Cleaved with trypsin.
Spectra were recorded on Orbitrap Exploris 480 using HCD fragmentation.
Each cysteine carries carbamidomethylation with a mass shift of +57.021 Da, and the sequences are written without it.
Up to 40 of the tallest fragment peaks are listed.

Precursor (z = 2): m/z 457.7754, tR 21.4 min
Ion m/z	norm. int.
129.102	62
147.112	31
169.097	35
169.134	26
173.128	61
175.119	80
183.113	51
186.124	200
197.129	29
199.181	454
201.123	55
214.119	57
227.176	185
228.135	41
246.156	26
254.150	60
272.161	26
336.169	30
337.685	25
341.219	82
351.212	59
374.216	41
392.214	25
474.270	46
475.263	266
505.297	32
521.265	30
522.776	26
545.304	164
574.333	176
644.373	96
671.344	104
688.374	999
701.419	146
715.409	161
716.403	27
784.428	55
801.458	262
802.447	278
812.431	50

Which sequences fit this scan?
* ILNVTQAR (secure)

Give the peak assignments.
y1+: 175.119
y2+: 246.156
y3+: 374.216
y4+: 475.263
y5+: 574.333
y6+: 688.374
y7+: 801.458
b2+: 227.176
b3+: 341.219
y6-NH3+: 671.344
y7-NH3+: 784.428
a2+: 199.181
NV-CO internal: 186.124
NV internal: 214.119
LN internal: 228.135
Further peaks fit a co-eluting peptide: ISAVAVAER, charge 2, m/z 458.27; its peaks: b2+ 201.123, b3+ 272.161, y4+ 474.270, y5+ 545.304, y6+ 644.373, y7+ 715.409, y8+ 802.447